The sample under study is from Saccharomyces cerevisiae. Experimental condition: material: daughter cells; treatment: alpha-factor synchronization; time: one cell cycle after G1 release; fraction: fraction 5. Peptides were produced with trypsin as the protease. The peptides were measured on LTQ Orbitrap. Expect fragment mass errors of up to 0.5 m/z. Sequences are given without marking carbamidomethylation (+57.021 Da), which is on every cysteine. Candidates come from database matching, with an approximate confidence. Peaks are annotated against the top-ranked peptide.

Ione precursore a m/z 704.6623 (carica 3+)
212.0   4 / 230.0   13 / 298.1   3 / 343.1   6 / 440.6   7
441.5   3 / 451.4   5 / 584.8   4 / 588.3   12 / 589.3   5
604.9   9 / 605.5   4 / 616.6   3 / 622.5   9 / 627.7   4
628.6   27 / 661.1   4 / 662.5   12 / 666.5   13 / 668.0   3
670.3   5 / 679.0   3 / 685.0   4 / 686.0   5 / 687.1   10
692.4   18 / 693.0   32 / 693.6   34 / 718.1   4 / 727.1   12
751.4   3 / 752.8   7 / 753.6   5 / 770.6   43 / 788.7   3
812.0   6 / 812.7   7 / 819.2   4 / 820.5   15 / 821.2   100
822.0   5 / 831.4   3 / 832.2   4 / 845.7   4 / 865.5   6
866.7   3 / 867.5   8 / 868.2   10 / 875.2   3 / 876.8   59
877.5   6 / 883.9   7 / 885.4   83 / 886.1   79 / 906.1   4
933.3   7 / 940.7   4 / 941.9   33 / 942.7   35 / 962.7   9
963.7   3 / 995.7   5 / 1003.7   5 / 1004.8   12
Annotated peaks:
604.9  y9^2
662.5  y10^2
727.1  y11^2
770.6  y12^2
821.2  y13^2
941.9  y15^2
628.6  y15^3
666.5  y16^3
230.0  b2
343.1  b3
Peptide: DNIETSEDHSLNYHIYR(+6)
Match confidence: high
Theoretical neutral mass: 2110.9651 Da
Error: -0.0 ppm
Bond coverage: 8 of 16
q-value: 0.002
Source protein: Essential nuclear protein 1 (ENP1, P38333)
Taxon: Saccharomyces cerevisiae
Precursor neutral mass: 2110.965 Da
Residues whose order the peaks leave open: H9-R17